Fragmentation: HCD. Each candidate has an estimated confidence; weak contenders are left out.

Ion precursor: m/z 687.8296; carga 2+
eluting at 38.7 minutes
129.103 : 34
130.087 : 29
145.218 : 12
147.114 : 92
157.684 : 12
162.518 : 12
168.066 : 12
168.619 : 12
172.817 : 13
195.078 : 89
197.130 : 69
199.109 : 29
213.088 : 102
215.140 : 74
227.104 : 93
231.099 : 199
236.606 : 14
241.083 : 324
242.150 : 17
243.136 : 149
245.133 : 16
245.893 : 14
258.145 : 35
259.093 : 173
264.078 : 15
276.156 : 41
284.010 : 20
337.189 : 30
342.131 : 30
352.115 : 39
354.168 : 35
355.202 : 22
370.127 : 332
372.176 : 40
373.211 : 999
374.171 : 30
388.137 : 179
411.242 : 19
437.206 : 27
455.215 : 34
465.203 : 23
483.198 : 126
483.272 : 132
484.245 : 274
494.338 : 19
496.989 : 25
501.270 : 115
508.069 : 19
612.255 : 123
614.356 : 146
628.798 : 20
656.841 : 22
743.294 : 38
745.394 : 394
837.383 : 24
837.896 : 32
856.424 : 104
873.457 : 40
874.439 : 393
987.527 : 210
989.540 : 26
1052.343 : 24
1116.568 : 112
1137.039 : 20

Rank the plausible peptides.
EEELQ(+0.98)MIQPEK
Certainty: 99%

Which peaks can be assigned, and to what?
147.114 (y1), 276.156 (y2), 373.211 (y3), 501.270 (y4), 614.356 (y5), 745.394 (y6), 874.439 (y7), 987.527 (y8), 1116.568 (y9), 259.093 (b2), 388.137 (b3), 129.103 (y1-H2O), 130.087 (y1-NH3), 258.145 (y2-H2O), 355.202 (y3-H2O), 484.245 (y4-NH3), 856.424 (y7-H2O), 241.083 (b2-H2O), 370.127 (b3-H2O), 612.255 (b5-H2O), 743.294 (b6-H2O), 231.099 (a2), 199.109 (internal PE-CO), 215.140 (internal EL-CO), 227.104 (internal PE), 242.150 (internal IQ), 243.136 (internal EL), 245.133 (internal MI), 354.168 (internal EEL-H2O), 372.176 (internal EEL)

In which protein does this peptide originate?
Signal-regulatory protein gamma (SIRPG, Q9P1W8), residues 29 to 39.